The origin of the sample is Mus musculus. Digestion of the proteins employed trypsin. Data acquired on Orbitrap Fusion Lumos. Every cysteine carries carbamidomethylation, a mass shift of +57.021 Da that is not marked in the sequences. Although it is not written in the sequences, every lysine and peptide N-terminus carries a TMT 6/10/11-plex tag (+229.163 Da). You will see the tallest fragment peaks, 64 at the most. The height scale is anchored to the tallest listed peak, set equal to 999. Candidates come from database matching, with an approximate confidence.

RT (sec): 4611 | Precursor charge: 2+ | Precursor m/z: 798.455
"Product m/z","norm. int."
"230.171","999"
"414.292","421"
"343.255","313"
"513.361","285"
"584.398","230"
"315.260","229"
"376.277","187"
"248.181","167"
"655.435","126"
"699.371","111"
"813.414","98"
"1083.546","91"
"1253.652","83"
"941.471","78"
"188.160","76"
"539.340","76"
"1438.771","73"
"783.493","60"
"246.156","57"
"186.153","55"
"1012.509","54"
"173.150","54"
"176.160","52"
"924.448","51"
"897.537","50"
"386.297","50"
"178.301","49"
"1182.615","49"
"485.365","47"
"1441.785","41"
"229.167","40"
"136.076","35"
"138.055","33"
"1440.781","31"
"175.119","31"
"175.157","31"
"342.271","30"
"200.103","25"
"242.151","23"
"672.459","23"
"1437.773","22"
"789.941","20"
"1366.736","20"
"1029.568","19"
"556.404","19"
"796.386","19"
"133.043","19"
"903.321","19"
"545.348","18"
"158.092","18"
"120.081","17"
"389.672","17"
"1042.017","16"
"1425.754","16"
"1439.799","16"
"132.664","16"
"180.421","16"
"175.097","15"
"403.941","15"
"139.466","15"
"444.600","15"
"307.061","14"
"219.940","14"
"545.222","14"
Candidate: IAVAAQNCYK, probability 0.99
Mods: only the fixed ones; Chemical formula: C65[13C]8H120N16[15N]2O19S; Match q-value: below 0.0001; Protein's organism: Mus musculus; Observed mass: 1594.895 Da
Matched peaks: 376.277 (y1+ +K), 539.340 (y2+ +Y), 699.371 (y3+ +C), 813.414 (y4+ +N), 941.471 (y5+ +Q), 1012.509 (y6+ +A), 1083.546 (y7+ +A), 1182.615 (y8+ +V), 1253.652 (y9+ +A), 343.255 (b1+ +I), 414.292 (b2+ +A), 513.361 (b3+ +V), 584.398 (b4+ +A), 655.435 (b5+ +A), 783.493 (b6+ +Q), 897.537 (b7+ +N), 796.386 (y4-NH3+), 924.448 (y5-NH3+), 315.260 (a1+), 386.297 (a2+), 485.365 (a3+), 556.404 (a4+), 789.941 (prec-NH3++), 200.103 (int AQ), 242.151 (int AVA), 133.043 (immonium C(cam)), 136.076 (immonium Y), 230.171 (whole tag)